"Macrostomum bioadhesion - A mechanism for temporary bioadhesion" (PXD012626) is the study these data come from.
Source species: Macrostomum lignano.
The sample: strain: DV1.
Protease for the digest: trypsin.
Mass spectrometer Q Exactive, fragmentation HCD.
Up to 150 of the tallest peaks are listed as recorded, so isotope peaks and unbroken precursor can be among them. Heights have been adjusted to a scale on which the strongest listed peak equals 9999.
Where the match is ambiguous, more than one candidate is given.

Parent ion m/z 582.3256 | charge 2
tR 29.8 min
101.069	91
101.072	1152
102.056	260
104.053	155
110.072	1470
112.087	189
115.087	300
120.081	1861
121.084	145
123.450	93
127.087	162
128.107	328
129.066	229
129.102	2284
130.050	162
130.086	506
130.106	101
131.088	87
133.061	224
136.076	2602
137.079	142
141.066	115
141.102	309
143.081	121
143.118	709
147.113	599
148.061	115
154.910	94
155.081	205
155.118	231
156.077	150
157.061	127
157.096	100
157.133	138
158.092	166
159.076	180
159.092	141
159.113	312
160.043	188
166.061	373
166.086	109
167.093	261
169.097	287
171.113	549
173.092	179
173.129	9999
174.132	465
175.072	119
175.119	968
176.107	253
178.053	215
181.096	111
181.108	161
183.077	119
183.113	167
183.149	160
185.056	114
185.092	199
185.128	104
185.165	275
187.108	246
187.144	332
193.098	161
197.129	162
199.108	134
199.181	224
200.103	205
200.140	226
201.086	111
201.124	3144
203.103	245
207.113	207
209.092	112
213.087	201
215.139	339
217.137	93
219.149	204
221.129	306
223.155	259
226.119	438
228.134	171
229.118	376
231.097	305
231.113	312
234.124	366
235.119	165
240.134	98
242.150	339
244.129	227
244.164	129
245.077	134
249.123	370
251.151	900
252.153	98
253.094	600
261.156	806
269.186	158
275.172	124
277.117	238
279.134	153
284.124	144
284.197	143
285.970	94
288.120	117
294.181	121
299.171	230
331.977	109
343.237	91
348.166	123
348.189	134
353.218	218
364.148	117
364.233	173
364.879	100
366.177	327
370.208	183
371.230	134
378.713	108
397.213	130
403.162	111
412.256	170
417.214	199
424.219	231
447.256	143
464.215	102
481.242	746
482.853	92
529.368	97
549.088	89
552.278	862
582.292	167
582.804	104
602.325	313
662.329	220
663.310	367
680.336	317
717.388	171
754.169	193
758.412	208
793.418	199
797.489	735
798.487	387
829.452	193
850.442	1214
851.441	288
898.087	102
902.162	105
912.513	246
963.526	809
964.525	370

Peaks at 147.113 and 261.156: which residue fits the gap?
A residue mass of 114.043, that of asparagine (N), matches the observed gap of 114.043.

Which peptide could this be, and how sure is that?
* TVIGLQAGYNK (very strong)

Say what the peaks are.
imm(Q) (101.07), int AG (129.07), y1-H2O+ (129.10), y1-NH3+ (130.09), y1-H2O+ iso1 (130.11), y1-NH3+ iso1 (131.09), imm(Y) (136.08), imm(Y) iso1 (137.08), int IG-CO (143.12), y1+ (147.11), int IG (171.11), a2+ (173.13), a2+ iso1 (174.13), b2-H2O+ (183.11), int QA (200.10), b2+ (201.12), int LQ (242.15), y2-NH3+ (244.13), y2+ (261.16), int IGL (284.20), int GLQ (299.17), a4+ (343.24), b4-H2O+ (353.22), int GLQA (370.21), b4+ (371.23), y7++ (397.21), int IGLQ (412.26), y8-NH3++ (417.21), y3+ (424.22), y4-NH3+ (464.22), y4+ (481.24), y5+ (552.28), y6-NH3+ (663.31), y6+ (680.34), y7+ (793.42), y8+ (850.44), y8+ iso1 (851.44), y9+ (963.53), y9+ iso1 (964.53)